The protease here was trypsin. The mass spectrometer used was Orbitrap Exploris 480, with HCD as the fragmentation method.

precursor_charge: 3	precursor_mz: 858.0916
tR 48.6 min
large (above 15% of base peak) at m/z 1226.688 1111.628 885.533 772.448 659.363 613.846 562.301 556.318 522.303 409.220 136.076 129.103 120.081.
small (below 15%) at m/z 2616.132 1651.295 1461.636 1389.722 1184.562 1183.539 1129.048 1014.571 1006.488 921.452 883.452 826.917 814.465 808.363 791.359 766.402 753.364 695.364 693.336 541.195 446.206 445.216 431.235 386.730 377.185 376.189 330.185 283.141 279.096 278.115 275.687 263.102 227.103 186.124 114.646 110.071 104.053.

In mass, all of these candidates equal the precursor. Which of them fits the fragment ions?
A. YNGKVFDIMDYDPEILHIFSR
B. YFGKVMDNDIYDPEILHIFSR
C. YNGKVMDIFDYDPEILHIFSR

C, peptide YNGKVMDIFDYDPEILHIFSR. b and y ions matched in the spectrum: 16 for A, 14 for B and 19 for C.

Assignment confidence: firm, 99%
Fragment matches: 104.053 is immonium M; 110.071 is immonium H; 120.081 is immonium F; 136.076 is immonium Y; 186.124 is int GK; 227.103 is int PE; 263.102 is int FD; 278.115 is b2; 279.096 is int DY; 330.185 is y5^2; 376.189 is int DIF; 386.730 is y6^2; 409.220 is y3; 445.216 is b4-H2O; 446.206 is b4-NH3; 522.303 is y4; 541.195 is int FDYD; 556.318 is y9^2; 562.301 is b5; 659.363 is y5; 693.336 is b6; 695.364 is y11^2; 772.448 is y6; 808.363 is b7; 885.533 is y7; 921.452 is b8; 1014.571 is y8; 1111.628 is y9; 1183.539 is b10; 1389.722 is y11; 1461.636 is b12